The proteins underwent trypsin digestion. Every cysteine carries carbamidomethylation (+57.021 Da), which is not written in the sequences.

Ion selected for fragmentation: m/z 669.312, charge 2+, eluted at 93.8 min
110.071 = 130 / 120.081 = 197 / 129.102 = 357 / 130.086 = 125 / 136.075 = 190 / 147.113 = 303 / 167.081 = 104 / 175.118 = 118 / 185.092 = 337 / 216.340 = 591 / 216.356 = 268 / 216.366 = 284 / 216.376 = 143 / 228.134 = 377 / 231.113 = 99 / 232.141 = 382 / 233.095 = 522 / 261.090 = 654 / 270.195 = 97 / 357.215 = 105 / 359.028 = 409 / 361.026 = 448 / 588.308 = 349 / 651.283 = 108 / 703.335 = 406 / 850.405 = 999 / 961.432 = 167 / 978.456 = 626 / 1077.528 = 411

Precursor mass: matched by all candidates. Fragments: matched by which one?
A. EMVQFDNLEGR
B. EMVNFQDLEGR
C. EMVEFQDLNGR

Option A. Matched fragment ions of the b and y series: 8 for A, 5 for B and 5 for C.

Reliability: almost certain, 99%
Matched peaks: 175.118 -> y1; 232.141 -> y2; 588.308 -> y5; 703.335 -> y6; 850.405 -> y7; 978.456 -> y8; 1077.528 -> y9; 261.090 -> b2; 961.432 -> y8-NH3; 233.095 -> a2; 228.134 -> int(VQ); 120.081 -> F immonium